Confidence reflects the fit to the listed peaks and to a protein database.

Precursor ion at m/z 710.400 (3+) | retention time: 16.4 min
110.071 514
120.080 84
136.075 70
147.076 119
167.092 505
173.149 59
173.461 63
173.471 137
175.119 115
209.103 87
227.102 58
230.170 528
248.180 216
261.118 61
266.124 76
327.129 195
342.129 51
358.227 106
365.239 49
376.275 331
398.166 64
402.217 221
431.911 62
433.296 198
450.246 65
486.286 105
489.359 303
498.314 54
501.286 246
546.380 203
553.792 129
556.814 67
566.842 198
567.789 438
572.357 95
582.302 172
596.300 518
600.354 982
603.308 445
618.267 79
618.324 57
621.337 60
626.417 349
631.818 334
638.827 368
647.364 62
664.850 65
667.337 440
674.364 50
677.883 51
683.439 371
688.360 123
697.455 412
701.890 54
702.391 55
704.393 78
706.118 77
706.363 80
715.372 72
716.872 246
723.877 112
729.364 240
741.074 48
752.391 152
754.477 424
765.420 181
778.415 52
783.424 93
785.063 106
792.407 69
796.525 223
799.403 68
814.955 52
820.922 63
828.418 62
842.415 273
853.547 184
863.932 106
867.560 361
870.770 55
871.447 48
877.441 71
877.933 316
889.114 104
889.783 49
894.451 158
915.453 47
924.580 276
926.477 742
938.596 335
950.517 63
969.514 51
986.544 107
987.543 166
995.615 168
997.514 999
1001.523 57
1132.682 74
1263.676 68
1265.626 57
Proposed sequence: [TMT6plex]-GDVVPNDAHAAVAH[Carbamidomethyl]LK[TMT6plex] (prob. 0.50); [TMT6plex]-GDVVPNDAH[Carbamidomethyl]AAVAHLK[TMT6plex] (prob. 0.20)
The doubt is over which residue is modified.
Measured neutral mass: 2128.178 Da
Ions assigned (top candidate):
997.51,b8
600.35,b4
926.48,b7
230.17,intact tag
110.07,H immonium
603.31,b10++
567.79,b9++
754.48,y4
683.44,y3
638.83,b11++
376.28,y1
489.36,y2
924.58,y6
501.29,b3
402.22,b2
566.84,y8++
327.13,internal PND
853.55,y5
765.42,y12++
995.62,y7
688.36,b12++
723.88,b13++
572.36,a4
209.10,internal AH
704.39,precursor-H2O+++
266.12,internal AH[Carbamidomethyl]
1132.68,y8
715.37,b13-NH3++
398.17,internal PNDA
820.92,b14++
498.31,y7++
814.96,y13++
969.51,a8

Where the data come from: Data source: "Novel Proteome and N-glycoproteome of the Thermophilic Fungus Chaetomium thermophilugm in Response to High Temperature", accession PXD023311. The sample was prepared from Thermochaetoides thermophila. The sample: strain: CGMCC 3.17990; material: mycelium; medium: CCM medium; time: 3 days growth; temperature: 30, 50 and 55 °C mixed in one TMT set; fraction: 1. Enzymatic digestion was performed using trypsin. Recorded with HCD fragmentation (instrument: Q Exactive Plus).